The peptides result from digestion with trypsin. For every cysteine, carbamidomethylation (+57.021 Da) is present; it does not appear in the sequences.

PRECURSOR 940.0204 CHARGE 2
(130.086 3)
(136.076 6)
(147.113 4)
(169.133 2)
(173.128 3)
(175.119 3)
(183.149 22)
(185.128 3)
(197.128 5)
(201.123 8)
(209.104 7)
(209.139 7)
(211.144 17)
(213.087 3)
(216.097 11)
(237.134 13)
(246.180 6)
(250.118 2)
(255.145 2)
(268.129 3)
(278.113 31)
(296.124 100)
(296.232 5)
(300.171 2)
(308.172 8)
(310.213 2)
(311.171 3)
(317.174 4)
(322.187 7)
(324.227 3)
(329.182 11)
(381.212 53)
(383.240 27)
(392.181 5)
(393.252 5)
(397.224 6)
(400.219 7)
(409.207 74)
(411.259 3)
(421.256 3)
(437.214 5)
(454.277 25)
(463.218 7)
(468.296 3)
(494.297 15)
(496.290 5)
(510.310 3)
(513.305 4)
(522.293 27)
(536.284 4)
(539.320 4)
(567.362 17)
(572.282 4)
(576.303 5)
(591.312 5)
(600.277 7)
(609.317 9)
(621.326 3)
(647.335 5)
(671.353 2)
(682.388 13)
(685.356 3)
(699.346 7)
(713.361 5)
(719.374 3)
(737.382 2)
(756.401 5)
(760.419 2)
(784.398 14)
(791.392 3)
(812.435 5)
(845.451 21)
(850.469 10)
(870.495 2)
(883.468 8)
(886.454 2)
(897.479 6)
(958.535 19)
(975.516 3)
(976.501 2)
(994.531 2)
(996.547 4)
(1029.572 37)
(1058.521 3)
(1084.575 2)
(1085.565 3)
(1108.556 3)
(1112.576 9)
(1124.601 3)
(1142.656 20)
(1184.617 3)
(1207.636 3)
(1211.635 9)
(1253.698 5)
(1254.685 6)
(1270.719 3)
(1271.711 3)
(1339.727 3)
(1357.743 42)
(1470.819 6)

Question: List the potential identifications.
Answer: (pyro)-QSPLISQLALYDIAHVK - 0.99

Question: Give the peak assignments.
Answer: 147.11 is y1, 246.18 is y2, 383.24 is y3, 454.28 is y4, 567.36 is y5, 682.39 is y6, 845.45 is y7, 958.54 is y8, 1029.57 is y9, 1142.66 is y10, 1270.72 is y11, 1357.74 is y12, 1470.82 is y13, 296.12 is b3, 409.21 is b4, 522.29 is b5, 609.32 is b6, 737.38 is b7, 850.47 is b8, 130.09 is y1-NH3, 1253.70 is y11-NH3, 1339.73 is y12-H2O, 278.11 is b3-H2O, 392.18 is b4-NH3, 591.31 is b6-H2O, 719.37 is b7-H2O, 268.13 is a3, 381.21 is a4, 494.30 is a5, 173.13 is int. IS-CO, 183.15 is int. PL-CO, 185.13 is int. LA, 201.12 is int. IS, 209.10 is int. AH, 209.14 is int. HV-CO, 211.14 is int. PL, 216.10 is int. SQ, 237.13 is int. HV, 308.17 is int. AHV, 311.17 is int. ISQ-H2O, 322.19 is int. IAH, 324.23 is int. PLI, 329.18 is int. ISQ, 400.22 is int. SQLA, 411.26 is int. SPLI, 421.26 is int. IAHV, 437.21 is int. DIAH, 463.22 is int. ALYD, 539.32 is int. PLISQ, 136.08 is Y immonium

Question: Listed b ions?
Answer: b3, b4, b5, b6, b7 and b8.

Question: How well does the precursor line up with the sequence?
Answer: The theoretical value, m/z 940.0198, yields a relative error of +0.6 ppm.